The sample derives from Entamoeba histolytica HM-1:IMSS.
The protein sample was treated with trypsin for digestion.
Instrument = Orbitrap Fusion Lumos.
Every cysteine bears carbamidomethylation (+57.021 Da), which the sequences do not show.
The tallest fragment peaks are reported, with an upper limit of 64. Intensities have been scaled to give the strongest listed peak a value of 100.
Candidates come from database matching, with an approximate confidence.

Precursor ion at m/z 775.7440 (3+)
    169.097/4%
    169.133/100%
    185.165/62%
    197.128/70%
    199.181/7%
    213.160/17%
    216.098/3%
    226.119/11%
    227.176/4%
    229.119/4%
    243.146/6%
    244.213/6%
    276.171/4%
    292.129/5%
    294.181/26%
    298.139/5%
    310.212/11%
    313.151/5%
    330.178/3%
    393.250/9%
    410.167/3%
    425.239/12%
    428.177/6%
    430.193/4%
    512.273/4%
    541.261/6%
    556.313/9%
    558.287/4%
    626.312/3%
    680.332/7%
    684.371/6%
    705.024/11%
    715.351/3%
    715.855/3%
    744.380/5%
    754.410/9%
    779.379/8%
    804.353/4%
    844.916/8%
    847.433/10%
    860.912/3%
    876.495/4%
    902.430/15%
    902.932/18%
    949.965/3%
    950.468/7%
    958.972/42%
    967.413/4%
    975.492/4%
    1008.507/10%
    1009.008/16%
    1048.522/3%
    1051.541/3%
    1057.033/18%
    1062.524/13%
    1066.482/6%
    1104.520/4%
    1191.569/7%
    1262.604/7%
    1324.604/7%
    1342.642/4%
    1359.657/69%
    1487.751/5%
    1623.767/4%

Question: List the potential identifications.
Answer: VIPVIDSNKPAESQYQYVFK
Estimated probability: 99%

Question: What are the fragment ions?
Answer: 197.128 is y3 2+; 1359.657 is y11; 185.165 is a2; 958.972 is y16 2+; 294.181 is y2; 1057.033 is y18 2+; 902.932 is y15 2+ M+1; 213.160 is b2; 1009.008 is y17 2+ M+1; 902.430 is y15 2+; 1062.524 is y8; 425.239 is int(PVID); 310.212 is b3; 705.024 is y18 3+; 847.433 is y6; 1008.507 is y17 2+; 556.313 is y4; 393.250 is y3; 844.916 is y14 2+; 1191.569 is y9; 680.332 is y11 2+; 950.468 is y16-NH3 2+; 1262.604 is y10; 243.146 is int(NK); 684.371 is y5; 744.380 is y12 2+; 298.139 is int(PAE); 292.129 is int(QY); 1487.751 is y12; 512.273 is int(PVIDS); 975.492 is y7; 430.193 is int(IDSN); 276.171 is y2-H2O; 1342.642 is y11-NH3; 229.119 is int(ID); 169.097 is int(PA); 626.312 is int(PVIDSN); 949.965 is y16-H2O 2+; 1048.522 is y18-NH3 2+; 216.098 is int(SQ); 330.178 is int(SNK)